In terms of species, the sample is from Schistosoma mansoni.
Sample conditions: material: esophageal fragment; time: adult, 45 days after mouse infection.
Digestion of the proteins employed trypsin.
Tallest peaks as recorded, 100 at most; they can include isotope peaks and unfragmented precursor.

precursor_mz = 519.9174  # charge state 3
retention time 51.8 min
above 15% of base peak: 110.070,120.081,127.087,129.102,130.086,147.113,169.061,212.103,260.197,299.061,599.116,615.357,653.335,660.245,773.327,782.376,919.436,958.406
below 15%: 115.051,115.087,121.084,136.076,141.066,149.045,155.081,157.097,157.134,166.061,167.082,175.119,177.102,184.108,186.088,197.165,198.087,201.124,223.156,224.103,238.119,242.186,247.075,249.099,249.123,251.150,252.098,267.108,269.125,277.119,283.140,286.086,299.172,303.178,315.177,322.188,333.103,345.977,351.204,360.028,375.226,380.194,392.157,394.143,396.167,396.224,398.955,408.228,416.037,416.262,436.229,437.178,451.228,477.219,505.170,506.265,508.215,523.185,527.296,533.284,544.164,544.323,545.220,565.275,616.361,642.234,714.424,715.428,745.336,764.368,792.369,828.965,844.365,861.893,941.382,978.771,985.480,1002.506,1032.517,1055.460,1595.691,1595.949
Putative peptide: EGGPNALHEFMDIK
Confidence: almost certain, 99%
Mods: none
Formula: C68H104N18O22S
Calculated mass: 1556.7293 Da
Mass error: +0.7 ppm
Explained intensity: 65%
Protein match: Putative succinate semialdehyde dehydrogenase (A0A3Q0KRE5)
Precursor neutral mass: 1556.730 Da
Stretches of unproven order: E1-A6
Peak identities: 110.070 = immonium H | 115.051 = internal GG | 120.081 = immonium F | 121.084 = immonium F+i | 127.087 = internal GP-CO | 129.102 = y1-H2O | 130.086 = y1-NH3 | 147.113 = y1 | 155.081 = internal GP | 169.061 = b2-H2O | 184.108 = internal PN-CO | 186.088 = internal NA | 212.103 = internal PN | 223.156 = internal LH-CO | 242.186 = y2-H2O | 247.075 = internal MD | 249.099 = internal HE-H2O | 249.123 = internal EF-CO | 251.150 = internal LH | 260.197 = y2 | 267.108 = internal HE | 269.125 = internal GPN | 277.119 = internal EF | 283.140 = internal PNA | 299.172 = internal NAL | 322.188 = internal ALH | 375.226 = y3 | 380.194 = internal LHE | 394.143 = internal FMD | 396.224 = internal PNAL | 436.229 = internal NALH | 437.178 = b5-H2O | 451.228 = internal ALHE | 506.265 = y4 | 508.215 = b6-H2O | 523.185 = internal EFMD | 533.284 = internal PNALH | 545.220 = internal HEFM | 653.335 = y5 | 764.368 = y6-H2O | 782.376 = y6 | 919.436 = y7 | 1032.517 = y8